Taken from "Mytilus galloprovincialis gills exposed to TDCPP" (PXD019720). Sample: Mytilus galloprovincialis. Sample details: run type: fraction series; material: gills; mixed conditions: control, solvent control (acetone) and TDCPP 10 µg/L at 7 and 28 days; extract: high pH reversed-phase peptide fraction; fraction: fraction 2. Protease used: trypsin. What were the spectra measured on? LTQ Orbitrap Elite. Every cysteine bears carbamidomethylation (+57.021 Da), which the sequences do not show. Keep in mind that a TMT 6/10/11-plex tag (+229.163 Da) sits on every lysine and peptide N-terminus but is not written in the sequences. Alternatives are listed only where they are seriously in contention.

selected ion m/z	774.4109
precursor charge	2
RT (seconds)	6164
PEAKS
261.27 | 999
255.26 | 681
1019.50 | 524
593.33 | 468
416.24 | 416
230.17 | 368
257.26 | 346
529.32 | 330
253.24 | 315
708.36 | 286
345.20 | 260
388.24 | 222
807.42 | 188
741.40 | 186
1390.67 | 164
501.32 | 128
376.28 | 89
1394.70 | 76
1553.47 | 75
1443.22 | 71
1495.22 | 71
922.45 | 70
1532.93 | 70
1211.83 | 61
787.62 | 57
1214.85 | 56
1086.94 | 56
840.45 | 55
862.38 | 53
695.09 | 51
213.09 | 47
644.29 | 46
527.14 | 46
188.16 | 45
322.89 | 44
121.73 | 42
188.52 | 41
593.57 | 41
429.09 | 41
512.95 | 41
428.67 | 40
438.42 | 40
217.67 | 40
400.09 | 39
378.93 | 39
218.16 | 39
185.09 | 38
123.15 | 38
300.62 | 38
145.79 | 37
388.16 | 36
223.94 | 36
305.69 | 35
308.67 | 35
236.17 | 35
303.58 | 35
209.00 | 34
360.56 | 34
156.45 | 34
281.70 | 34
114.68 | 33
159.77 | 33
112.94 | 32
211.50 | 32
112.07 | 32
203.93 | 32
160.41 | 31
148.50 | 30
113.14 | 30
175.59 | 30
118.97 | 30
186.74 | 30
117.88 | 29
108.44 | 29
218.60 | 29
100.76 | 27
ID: DAIPDVN[Deamidated]GCK (prob. 99%)
Chemical formula: C60[13C]8H112N14[15N]2O22S
Precursor mass error: +0.4 ppm
Share of listed intensity explained: 42%
Cleavages seen: 8 of 9
Taxon: Mytilus galloprovincialis
Residues the ladder does not order: G8-C9
Assigned peaks: 230.17: intact tag | 345.20: b1 | 376.28: y1 | 388.24: a2 | 416.24: b2 | 501.32: a3 | 529.32: b3 | 593.33: y3 | 708.36: y4 | 741.40: b5 | 807.42: y5 | 922.45: y6 | 1019.50: y7